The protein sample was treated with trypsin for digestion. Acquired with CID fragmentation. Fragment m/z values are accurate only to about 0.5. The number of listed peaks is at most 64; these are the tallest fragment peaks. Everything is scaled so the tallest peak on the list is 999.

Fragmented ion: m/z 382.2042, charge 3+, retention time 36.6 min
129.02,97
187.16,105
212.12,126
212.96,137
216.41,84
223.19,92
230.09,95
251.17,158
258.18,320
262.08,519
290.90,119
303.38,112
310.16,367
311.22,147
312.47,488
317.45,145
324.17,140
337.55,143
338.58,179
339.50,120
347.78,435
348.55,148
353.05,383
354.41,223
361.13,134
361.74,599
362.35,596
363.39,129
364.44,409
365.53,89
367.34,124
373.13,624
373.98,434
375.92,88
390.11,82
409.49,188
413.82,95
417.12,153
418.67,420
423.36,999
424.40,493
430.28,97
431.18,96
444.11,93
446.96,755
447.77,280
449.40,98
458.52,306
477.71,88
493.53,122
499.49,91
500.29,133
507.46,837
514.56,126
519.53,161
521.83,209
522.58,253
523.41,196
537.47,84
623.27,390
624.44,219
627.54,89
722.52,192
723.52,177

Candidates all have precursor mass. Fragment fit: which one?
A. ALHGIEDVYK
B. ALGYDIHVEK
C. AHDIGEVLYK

Candidate C: AHDIGEVLYK.

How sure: near certain
Ion assignments:
310.16 → y2
423.36 → y3
522.58 → y4
537.47 → y9(2+)
324.17 → b3
623.27 → b6
312.47 → b6(2+)
722.52 → b7
361.74 → b7(2+)
418.67 → b8(2+)